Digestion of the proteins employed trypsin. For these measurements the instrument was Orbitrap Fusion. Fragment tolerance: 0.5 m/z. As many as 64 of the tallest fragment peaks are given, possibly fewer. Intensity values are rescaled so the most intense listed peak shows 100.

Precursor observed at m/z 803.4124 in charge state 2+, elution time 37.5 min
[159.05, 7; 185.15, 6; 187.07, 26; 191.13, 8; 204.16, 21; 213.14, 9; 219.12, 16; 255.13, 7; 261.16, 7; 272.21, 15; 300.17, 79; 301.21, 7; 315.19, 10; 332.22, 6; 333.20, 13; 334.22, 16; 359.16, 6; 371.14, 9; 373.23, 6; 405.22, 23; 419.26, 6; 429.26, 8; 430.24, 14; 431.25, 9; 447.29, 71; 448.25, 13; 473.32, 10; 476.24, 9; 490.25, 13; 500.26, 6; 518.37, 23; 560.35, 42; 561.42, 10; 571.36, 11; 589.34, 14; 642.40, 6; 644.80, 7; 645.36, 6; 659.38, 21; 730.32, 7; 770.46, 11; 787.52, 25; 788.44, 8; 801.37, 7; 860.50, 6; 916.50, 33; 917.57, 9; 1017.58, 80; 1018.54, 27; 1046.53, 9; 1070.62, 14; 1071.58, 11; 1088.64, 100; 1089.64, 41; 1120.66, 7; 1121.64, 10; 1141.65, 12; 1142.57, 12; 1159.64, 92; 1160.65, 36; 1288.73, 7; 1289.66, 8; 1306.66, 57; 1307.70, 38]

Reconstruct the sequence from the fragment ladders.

Precursor at m/z 803.4124 and 2+, hence neutral mass 1604.810 Da.

y series, read from the C-terminus, beginning at water plus a proton (19.018):
y2 204.16: +185.14 = a gap consistent with A + N, or G + K/Q
y3 333.20: +129.04 = E
y5 560.35: +227.15 = a gap consistent with A + R, or K/Q + V, or L/I + N
y6 659.38: +99.03 = V
y7 787.52: +128.14 = K/Q
y8 916.50: +128.98 = E
y9 1017.58: +101.08 = T
y10 1088.64: +71.06 = A
y11 1159.64: +71.00 = A
y12 1306.66: +147.02 = F
MH+ minus the last y ion: 299.16 = a gap consistent with L/I + W

From a start of one proton (1.007), the b ions read from the N-terminal end:
b ion 187.07: +186.06 = a gap consistent with W, or A + D, or E + G, or S + V
b ion 300.17: +113.10 = L/I
b ion 518.37: +218.20 = a gap consistent with A + F, or A + M(+15.99), or M + S
b ion 589.34: +70.97 = A
b ion 1046.53: +457.19 = a gap (residues unknown)

That gives {186.06}LFAATE(K/Q)V{227.15}E{185.14}; these steps do not settle the rest. Read L as L or I.

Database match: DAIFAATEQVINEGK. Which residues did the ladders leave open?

186.06 Da is DA, whose residues add up to 186.064.
227.15 Da is IN, whose residues add up to 227.127.
185.14 Da is GK, whose residues add up to 185.116.
Total: 1604.805 Da calculated, 1604.810 Da from the precursor.

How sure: 0.99
Peak labels:
204.16	y2
333.20	y3
560.35	y5
659.38	y6
787.52	y7
916.50	y8
1017.58	y9
1088.64	y10
1159.64	y11
1306.66	y12
187.07	b2
300.17	b3
518.37	b5
589.34	b6
1046.53	b10
315.19	y3-H2O
642.40	y6-NH3
770.46	y7-NH3
1070.62	y10-H2O
1288.73	y12-H2O
1289.66	y12-NH3
644.80	y12-H2O^2
500.26	b5-H2O
571.36	b6-H2O
801.37	b8-H2O
159.05	a2
272.21	a3
419.26	a4
490.25	a5
429.26	b4-H2O or y4-H2O
430.24	y4-NH3 or b4-NH3
447.29	y4 or b4
1141.65	b11-H2O or y11-H2O
561.42	y5+i
788.44	y7+i
917.57	y8+i
1018.54	y9+i
1089.64	y10+i
1160.65	y11+i
1307.70	y12+i